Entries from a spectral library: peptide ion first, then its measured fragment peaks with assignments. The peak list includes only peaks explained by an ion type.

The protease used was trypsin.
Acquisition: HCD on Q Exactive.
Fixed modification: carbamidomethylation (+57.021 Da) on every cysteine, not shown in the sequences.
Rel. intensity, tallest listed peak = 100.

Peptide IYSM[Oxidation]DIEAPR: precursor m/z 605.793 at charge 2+
136.076 100.0 <imm(Y)>
175.119 8.2 <y1>
249.160 51.1 <a2>
255.145 12.9 <y2-NH3>
272.172 15.2 <y2>
277.155 10.6 <b2>
326.183 3.9 <y3-NH3>
343.209 29.8 <y3>
350.102 9.7 <int(SM[Oxidation]D)>
364.187 3.1 <b3>
472.252 26.1 <y4>
585.336 30.1 <y5>
700.362 31.1 <y6>
783.400 10.0 <y7-CH4SO>
847.397 5.6 <y7>
870.432 60.3 <y8-CH4SO>
934.430 26.3 <y8>
1033.496 12.4 <y9-CH4SO>
1097.492 5.8 <y9>
Confidence: near certain, 99%

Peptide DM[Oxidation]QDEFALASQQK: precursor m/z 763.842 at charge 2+
120.081 36.3 <imm(F)>
129.103 59.1 <y1-H2O>
130.087 24.0 <y1-NH3>
147.113 29.7 <y1>
199.072 30.3 <b2-CH4SO>
257.161 31.6 <y2-H2O>
258.145 53.1 <y2-NH3>
263.070 76.1 <b2>
275.172 32.0 <y2>
327.132 28.4 <b3-CH4SO>
373.134 12.7 <int(QDE)>
385.220 21.3 <y3-H2O>
386.202 32.4 <y3-NH3>
391.128 18.3 <b3>
403.230 16.4 <y3>
490.262 99.2 <y4>
506.157 15.9 <b4>
561.300 100.0 <y5>
674.384 72.7 <y6>
745.422 69.0 <y7>
892.487 55.4 <y8>
1021.528 31.0 <y9>
1136.562 32.3 <y10>
1247.599 18.4 <y11-NH3>
1264.618 16.9 <y11>
Confidence: near certain, 99%

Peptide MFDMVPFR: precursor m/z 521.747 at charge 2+
120.081 100.0 <imm(F)>
158.094 7.8 <y1-NH3>
175.119 43.3 <y1>
217.134 20.6 <int(PF-CO)>
219.080 9.1 <int(DM-CO)>
245.128 16.1 <int(PF)>
247.074 8.7 <int(DM)>
251.121 90.8 <a2>
263.103 12.0 <int(FD)>
279.117 6.5 <b2>
394.143 30.4 <b3>
402.212 47.5 <y3-NH3>
419.239 64.6 <y3>
518.307 17.9 <y4>
649.351 67.6 <y5>
764.375 75.4 <y6>
911.445 27.3 <y7>
Confidence: near certain, 99%

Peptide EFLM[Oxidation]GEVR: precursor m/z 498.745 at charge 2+
120.081 100.0 <imm(F)>
158.093 15.5 <y1-NH3>
175.119 52.3 <y1>
233.165 19.2 <int(FL-CO)>
249.123 72.3 <a2>
257.161 8.1 <y2-NH3>
259.109 14.0 <b2-H2O>
261.159 7.6 <int(FL)>
274.188 68.9 <y2>
277.119 21.0 <b2>
328.691 16.5 <y6-CH4SO(2+)>
360.690 5.7 <y6(2+)>
372.192 24.8 <b3-H2O>
403.231 5.6 <y3>
443.223 8.0 <y4-NH3>
460.252 88.7 <y4>
543.289 77.8 <y5-CH4SO>
607.288 53.6 <y5>
656.373 54.6 <y6-CH4SO>
720.372 22.6 <y6>
Confidence: near certain, 99%

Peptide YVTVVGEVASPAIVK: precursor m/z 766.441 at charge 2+
129.102 60.1 <y1-H2O>
130.087 46.7 <y1-NH3>
136.076 98.4 <imm(Y)>
147.113 73.1 <y1>
235.144 100.0 <a2>
263.139 72.7 <b2>
282.182 36.6 <int(PAI)>
346.176 99.3 <b3-H2O>
364.187 52.4 <b3>
445.246 44.4 <b4-H2O>
527.356 69.1 <y5>
614.388 33.8 <y6>
685.427 29.9 <y7>
757.435 21.4 <precursor-H2O(2+)>
970.557 98.1 <y10>
1069.625 56.3 <y11>
Confidence: near certain, 99%

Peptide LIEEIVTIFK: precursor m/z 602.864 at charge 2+
120.081 79.3 <imm(F)>
129.103 57.0 <y1-H2O>
130.086 25.0 <y1-NH3>
147.113 27.3 <y1>
199.181 100.0 <a2>
227.175 24.8 <b2>
294.181 35.9 <y2>
372.176 21.2 <int(IEE)>
407.268 7.8 <y3>
471.243 7.0 <int(EEIV)>
508.316 23.3 <y4>
607.381 12.2 <y5>
849.506 10.5 <y7>
978.560 31.4 <y8>
Confidence: near certain, 99%